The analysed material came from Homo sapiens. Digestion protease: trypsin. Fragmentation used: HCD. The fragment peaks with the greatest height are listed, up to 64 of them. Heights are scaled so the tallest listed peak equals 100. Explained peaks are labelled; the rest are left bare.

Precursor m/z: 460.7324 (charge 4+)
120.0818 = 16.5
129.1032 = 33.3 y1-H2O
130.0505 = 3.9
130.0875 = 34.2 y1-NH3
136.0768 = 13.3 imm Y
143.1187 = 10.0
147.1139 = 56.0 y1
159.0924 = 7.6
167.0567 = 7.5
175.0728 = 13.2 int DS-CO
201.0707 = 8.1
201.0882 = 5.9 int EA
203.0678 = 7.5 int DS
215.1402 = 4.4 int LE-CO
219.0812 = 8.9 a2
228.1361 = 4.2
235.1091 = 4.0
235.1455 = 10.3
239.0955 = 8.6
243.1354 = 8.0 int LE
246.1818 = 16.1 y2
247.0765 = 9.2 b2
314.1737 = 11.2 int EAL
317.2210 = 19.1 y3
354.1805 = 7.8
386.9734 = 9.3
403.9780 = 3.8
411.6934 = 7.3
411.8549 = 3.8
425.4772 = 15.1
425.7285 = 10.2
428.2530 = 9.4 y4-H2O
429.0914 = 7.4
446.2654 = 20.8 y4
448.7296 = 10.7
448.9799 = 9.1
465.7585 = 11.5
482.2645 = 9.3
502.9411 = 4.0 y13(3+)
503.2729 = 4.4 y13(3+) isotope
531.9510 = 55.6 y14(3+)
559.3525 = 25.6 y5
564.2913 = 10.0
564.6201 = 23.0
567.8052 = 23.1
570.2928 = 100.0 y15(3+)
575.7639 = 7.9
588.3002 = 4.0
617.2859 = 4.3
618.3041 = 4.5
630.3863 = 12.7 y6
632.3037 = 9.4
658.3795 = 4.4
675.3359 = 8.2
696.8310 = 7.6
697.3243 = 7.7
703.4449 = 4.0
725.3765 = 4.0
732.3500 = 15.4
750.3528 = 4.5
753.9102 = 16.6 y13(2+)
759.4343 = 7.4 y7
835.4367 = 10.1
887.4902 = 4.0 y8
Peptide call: MDSGYRKDQEALEAVK (very high)
Elemental formula: C77H126N22O28S
Calculated monoisotopic mass: 1838.8833 Da
Precursor mass error: +9.4 ppm
Share of listed intensity explained: 60%
Protein: Structural maintenance of chromosomes protein 2 (SMC2, O95347)
Position in protein: 440-455
Precursor neutral mass: 1838.900 Da